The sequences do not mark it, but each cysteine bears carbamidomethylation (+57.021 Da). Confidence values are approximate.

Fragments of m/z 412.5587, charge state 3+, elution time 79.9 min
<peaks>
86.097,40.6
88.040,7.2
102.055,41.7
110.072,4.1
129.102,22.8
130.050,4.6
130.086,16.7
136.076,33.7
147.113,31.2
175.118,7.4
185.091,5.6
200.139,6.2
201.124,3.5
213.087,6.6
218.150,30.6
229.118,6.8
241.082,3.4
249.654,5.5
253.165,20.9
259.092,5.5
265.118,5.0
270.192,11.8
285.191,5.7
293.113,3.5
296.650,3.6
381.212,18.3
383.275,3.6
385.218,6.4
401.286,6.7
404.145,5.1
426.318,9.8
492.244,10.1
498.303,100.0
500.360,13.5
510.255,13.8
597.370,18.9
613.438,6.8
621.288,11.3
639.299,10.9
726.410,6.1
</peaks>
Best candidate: LRLDVEEYAK [99%]
Mods: none
Calculated mass: 1234.6558 Da
Mass error: -1.2 ppm
Explained intensity: 86%
Bond coverage: 8 of 9
Source protein: Serine hydroxymethyltransferase (LOC100499634, A0A0R4J3Y9)
Location: 493-502
Precursor neutral mass: 1234.654 Da
Assignments:
86.10,immonium L/I
88.04,immonium D
102.06,immonium E
129.10,y1-H2O
130.09,y1-NH3
136.08,immonium Y
147.11,y1
200.14,y2-H2O
201.12,y2-NH3
218.15,y2
229.12,internal LD
241.08,internal EE-H2O
249.65,b4^2+
253.17,b2-NH3
259.09,internal EE
265.12,internal EY-CO
270.19,b2
293.11,internal EY
381.21,y3
383.28,b3
385.22,internal RLD
492.24,y4-H2O
498.30,b4
510.26,y4
597.37,b5
621.29,y5-H2O
639.30,y5
726.41,b6

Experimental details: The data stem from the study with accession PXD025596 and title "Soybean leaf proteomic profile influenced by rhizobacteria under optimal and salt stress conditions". The sample under study is from Glycine max. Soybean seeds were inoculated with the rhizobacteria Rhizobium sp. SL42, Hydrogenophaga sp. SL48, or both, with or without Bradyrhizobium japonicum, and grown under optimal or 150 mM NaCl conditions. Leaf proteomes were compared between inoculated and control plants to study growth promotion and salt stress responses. Leaf protein extracted with a plant total protein kit after methanol/acetone washes, tryptic digestion, shotgun LC-MS/MS on Orbitrap, Mascot search against soybean RefSeq. Sample conditions: material: leaf; setting: growth chamber, vermiculite; time: 28 days after planting. Proteins were cut into peptides with trypsin. Acquisition was done on Q Exactive HF.